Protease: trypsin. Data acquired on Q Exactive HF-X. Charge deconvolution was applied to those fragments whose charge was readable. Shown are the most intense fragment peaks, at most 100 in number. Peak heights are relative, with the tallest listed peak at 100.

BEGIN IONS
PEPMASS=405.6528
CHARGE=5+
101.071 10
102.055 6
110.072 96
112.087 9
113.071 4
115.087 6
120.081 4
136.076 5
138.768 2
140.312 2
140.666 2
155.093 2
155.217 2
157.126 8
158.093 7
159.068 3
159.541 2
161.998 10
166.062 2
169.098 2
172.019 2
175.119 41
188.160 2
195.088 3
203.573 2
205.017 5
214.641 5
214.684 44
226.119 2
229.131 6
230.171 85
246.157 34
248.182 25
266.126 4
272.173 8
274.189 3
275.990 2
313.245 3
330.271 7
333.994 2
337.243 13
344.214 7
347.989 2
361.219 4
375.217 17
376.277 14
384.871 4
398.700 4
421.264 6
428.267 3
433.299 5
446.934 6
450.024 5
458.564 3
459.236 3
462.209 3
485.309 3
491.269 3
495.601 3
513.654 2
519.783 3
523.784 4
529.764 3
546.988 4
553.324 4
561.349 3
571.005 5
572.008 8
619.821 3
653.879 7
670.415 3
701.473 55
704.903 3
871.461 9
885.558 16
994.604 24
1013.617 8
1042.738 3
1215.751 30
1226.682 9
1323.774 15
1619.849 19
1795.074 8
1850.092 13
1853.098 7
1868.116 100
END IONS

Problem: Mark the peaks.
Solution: 101.071 is imm. Q | 102.055 is imm. E | 112.087 is imm. R-NH3 | 158.093 is y1-NH3 | 175.119 is y1 | 214.641 is y3++ | 230.171 is whole tag | 272.173 is y2 | 344.214 is b1 | 653.879 is y9-NH3++ | 670.415 is internal K[TMT6plex]PSQ | 701.473 is b2 | 885.558 is b4 | 994.604 is y6-NH3 | 1013.617 is b5 | 1323.774 is y9

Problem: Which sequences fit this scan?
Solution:
#1 [TMT6plex]-NK[TMT6plex]PSQPK[TMT6plex]ERPR - very strong